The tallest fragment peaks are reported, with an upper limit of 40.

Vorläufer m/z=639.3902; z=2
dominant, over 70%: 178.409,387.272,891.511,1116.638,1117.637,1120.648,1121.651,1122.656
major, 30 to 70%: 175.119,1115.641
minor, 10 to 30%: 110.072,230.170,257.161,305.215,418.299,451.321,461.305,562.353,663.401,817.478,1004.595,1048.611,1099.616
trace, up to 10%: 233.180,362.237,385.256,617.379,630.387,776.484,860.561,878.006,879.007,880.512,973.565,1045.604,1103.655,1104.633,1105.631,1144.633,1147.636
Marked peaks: 175.119 y1; 387.272 y3; 817.478 y7; 362.237 b1; 461.305 b2; 562.353 b3; 663.401 b4; 776.484 b5; 891.511 b6; 1004.595 b7; 1103.655 b8; 257.161 y2-NH3; 630.387 parent-H2O(2+); 305.215 whole tag
Possible peptides:
1) (tmtpro)-GVTTLDIVR	confident, 99%
Modified residues: a TMTpro tag on the N-terminus
Calculated monoisotopic mass: 1276.7675 Da
Share of listed intensity explained: 31%
Bonds covered: 8 of 8
Measured neutral mass: 1276.766 Da
Order not fixed by the main ion series: none

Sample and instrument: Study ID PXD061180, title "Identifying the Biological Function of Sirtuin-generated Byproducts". This one is from Homo sapiens. The sample: strain: HCT116; material: cell lysate; extract: soluble fraction after 48-58 °C heat gradient; multiplexed treatments: water control, O-acetyl-ADP-ribose, ADP-ribose, nicotinamide, NAD, AMP (1 mM each). Digestion: trypsin. Acquisition details: instrument Orbitrap Fusion Lumos, fragmentation HCD.